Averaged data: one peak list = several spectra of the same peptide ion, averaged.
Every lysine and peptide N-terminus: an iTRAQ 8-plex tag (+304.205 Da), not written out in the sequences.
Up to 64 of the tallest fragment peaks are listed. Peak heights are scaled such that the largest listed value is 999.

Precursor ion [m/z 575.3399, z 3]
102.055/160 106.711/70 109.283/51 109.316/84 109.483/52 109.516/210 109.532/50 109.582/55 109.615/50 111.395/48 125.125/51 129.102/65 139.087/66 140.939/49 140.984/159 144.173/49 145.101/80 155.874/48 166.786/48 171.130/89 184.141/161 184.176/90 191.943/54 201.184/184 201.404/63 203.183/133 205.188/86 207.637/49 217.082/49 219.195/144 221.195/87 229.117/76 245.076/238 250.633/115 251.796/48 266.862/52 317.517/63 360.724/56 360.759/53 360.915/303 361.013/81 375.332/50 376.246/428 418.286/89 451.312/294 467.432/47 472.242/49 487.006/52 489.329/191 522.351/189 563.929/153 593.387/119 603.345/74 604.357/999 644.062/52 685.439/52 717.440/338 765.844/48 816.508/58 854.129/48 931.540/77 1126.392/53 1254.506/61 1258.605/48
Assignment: AIDLVDEAAAK
How sure: 0.99
PTMs: only the fixed ones
Chemical formula: C62[13C]14H130N18[15N]2O24
Monoisotopic mass: 1722.9977 Da
Bond coverage: 9 of 10
From protein: Chaperone protein ClpB3, chloroplastic (CLPB3, Q9LF37)
Stretches of unproven order: E7-A8
Fragment annotation: 451.31 is y1 +K, 522.35 is y2 +A, 593.39 is y3 +A, 376.25 is b1 +A, 489.33 is b2 +I, 604.36 is b3 +D, 717.44 is b4 +L, 816.51 is b5 +V, 931.54 is b6 +D, 102.06 is imm E

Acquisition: The sample analysed here came from Arabidopsis thaliana. The fragments were produced by HCD.